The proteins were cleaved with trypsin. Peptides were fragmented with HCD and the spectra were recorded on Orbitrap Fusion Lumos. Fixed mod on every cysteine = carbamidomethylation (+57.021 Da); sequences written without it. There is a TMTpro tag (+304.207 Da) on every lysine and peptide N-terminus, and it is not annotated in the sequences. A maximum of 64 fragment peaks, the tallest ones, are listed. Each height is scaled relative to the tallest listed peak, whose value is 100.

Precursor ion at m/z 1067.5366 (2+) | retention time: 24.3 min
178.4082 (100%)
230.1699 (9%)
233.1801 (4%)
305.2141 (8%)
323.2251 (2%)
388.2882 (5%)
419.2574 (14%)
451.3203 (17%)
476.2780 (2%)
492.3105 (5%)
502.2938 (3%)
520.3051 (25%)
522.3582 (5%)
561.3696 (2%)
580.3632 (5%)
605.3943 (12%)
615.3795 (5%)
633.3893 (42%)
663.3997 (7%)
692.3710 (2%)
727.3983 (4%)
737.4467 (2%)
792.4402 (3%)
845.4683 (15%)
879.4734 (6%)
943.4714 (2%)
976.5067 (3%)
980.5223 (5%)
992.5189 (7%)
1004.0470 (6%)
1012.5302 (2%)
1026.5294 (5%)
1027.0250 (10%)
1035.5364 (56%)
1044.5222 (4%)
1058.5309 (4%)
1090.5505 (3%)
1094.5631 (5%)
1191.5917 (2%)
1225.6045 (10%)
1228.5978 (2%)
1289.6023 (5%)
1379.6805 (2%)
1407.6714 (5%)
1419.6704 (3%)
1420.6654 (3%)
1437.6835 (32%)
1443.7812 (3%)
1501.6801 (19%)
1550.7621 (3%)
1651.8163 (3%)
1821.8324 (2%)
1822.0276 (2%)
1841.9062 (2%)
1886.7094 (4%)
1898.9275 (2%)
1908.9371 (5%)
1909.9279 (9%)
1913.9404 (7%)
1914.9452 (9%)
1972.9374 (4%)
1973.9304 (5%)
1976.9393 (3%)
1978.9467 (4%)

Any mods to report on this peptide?
Yes. Present: oxidation on M11.

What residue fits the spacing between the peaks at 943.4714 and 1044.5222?
That is a gap of 101.0508, so it matches threonine (T) (residue mass 101.0477).

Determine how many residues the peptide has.
Its length is 13 residues.

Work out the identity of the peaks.
451.3203 (y1); 580.3632 (y2); 727.3983 (y3); 943.4714 (y5); 1044.5222 (y6); 1289.6023 (y8); 1501.6801 (y10); 419.2574 (b1); 520.3051 (b2); 633.3893 (b3); 845.4683 (b5); 976.5067 (b6); 1090.5505 (b7); 1191.5917 (b8); 1407.6714 (b10); 663.3997 (y3-CH4SO); 792.4402 (y4-CH4SO); 879.4734 (y5-CH4SO); 980.5223 (y6-CH4SO); 1094.5631 (y7-CH4SO); 1225.6045 (y8-CH4SO); 1437.6835 (y10-CH4SO); 1550.7621 (y11-CH4SO); 1651.8163 (y12-CH4SO); 502.2938 (b2-H2O); 615.3795 (b3-H2O); 492.3105 (a2); 605.3943 (a3); 1379.6805 (a10); 1035.5364 (prec-CH4SO²⁺); 1058.5309 (prec-H2O²⁺); 305.2141 (tag ion)

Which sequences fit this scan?
NTLPDMNTSEM[Oxidation]EK
Confidence in the match: 0.99

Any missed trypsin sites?
It has none.